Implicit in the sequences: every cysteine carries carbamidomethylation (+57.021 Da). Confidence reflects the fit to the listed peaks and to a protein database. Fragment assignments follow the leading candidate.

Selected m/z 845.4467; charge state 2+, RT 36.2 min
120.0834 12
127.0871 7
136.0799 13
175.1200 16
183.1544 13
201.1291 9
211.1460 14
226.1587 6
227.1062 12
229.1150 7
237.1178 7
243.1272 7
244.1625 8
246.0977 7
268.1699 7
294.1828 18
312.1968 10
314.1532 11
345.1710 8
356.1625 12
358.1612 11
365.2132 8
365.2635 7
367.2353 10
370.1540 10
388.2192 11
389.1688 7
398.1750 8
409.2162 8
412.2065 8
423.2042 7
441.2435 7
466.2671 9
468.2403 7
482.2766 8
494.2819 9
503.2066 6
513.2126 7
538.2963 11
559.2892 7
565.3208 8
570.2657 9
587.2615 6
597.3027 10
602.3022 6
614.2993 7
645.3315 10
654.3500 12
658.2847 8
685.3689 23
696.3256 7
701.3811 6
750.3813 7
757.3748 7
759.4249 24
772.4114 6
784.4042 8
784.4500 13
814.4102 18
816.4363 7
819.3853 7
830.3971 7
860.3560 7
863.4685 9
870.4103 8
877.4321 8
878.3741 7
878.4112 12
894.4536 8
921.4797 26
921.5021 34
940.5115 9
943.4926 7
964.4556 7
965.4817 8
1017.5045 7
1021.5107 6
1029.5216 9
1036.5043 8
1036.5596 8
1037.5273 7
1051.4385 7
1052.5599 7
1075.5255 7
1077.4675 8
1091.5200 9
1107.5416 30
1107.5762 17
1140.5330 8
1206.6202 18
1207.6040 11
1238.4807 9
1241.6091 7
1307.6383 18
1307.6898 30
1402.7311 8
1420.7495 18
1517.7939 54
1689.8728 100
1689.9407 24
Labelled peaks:
mz,ion
175.1200,y1 +R
538.2963,y4 +SYL
685.3689,y5 +F
784.4500,y6 +V
921.5021,y7 +H
1036.5043,y8 +D
1107.5416,y9 +A
1206.6202,y10 +V
1307.6898,y11 +T
654.3500,y11^2+
1420.7495,y12 +L
1517.7939,y13 +P
645.3315,y11-18^2+
1402.7311,y12-18
365.2132,b4-18
466.2671,b5-18
120.0834,immonium F
Match: TAPLTVADHVFSYLR
P(correct): 99%
Mods: none
Formula: C78H120N20O22
Precursor error: -5.8 ppm
Share of listed intensity explained: 27%
Bond coverage: 11 of 14
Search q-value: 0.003
Source protein: Nardilysin (TcWFU_005724, A0ABR4Q3U0)
Protein positions: 369-383
Observed mass: 1688.879 Da

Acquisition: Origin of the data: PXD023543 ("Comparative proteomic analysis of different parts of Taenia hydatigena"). The sample material stems from Taenia hydatigena. Digestion was done with trypsin. Spectra were acquired on TripleTOF 5600.